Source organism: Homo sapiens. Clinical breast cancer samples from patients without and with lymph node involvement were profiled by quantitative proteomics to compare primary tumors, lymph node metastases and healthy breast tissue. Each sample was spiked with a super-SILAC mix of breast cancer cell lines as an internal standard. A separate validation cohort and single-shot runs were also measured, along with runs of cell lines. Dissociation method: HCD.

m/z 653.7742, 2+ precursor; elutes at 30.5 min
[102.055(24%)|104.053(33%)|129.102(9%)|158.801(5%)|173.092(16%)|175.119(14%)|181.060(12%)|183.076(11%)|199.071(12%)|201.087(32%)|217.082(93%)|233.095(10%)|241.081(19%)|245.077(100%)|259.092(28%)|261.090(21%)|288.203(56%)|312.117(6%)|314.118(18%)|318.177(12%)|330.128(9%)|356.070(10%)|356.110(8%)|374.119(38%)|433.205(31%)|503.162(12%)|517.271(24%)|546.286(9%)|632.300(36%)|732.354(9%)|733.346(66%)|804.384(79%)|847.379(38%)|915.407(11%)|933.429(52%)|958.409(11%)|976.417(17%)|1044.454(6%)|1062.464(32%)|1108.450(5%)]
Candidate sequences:
* DEEEATDNDLR	99%
Modifications: none
Molecular formula: C50H79N15O26
Calculated mass: 1305.5321 Da
Share of listed intensity explained: 74%
Taxon: Homo sapiens
Measured neutral mass: 1305.534 Da
Order not shown by the fragments: D1-E2, N8-D9
Peak assignments: 102.055 is imm. E, 173.092 is int. AT, 175.119 is y1, 183.076 is int. EA-H2O, 201.087 is int. EA, 217.082 is a2, 241.081 is int. EE-H2O, 245.077 is b2, 259.092 is int. EE, 288.203 is y2, 312.117 is int. EEA-H2O, 330.128 is int. EEA, 356.110 is b3-H2O, 374.119 is b3, 503.162 is b4, 517.271 is y4, 632.300 is y5, 733.346 is y6, 804.384 is y7, 933.429 is y8, 1044.454 is y9-H2O, 1062.464 is y9